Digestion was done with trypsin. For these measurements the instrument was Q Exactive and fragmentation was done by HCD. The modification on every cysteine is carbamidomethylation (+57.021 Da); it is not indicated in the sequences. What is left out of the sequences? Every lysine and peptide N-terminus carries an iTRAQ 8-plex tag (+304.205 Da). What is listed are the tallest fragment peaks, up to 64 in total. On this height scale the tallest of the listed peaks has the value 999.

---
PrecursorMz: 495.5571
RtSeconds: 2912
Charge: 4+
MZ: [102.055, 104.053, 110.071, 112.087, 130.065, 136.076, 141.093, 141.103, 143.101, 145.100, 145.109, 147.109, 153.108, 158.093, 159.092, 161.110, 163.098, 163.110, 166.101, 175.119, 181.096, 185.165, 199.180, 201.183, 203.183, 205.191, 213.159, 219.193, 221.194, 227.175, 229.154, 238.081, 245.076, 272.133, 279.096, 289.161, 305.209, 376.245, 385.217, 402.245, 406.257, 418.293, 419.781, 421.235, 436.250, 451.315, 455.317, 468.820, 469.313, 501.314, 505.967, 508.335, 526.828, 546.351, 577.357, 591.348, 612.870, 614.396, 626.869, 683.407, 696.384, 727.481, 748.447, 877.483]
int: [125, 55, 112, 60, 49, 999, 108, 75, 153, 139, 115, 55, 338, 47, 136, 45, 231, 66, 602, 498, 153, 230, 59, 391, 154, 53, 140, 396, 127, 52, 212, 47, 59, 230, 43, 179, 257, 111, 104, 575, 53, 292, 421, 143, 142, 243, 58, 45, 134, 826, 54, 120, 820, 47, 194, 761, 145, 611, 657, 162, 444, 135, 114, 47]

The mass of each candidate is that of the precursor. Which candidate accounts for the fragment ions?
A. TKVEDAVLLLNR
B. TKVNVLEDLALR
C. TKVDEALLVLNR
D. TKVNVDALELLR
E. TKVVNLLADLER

Answer: C

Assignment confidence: confident
Annotation: 175.119 y1; 289.161 y2; 402.245 y3; 501.314 y4; 614.396 y5; 727.481 y6; 406.257 b1; 419.781 b2++; 469.313 b3++; 526.828 b4++; 591.348 b5++; 626.869 b6++; 683.407 b7++; 158.093 y1-NH3; 272.133 y2-NH3; 385.217 y3-NH3; 185.165 internal-LV-CO; 199.180 internal-LL-CO; 213.159 internal-LV; 227.175 internal-LL; 245.076 internal-DE; 102.055 imm(E); 112.087 imm(R-NH3); 305.209 tag ion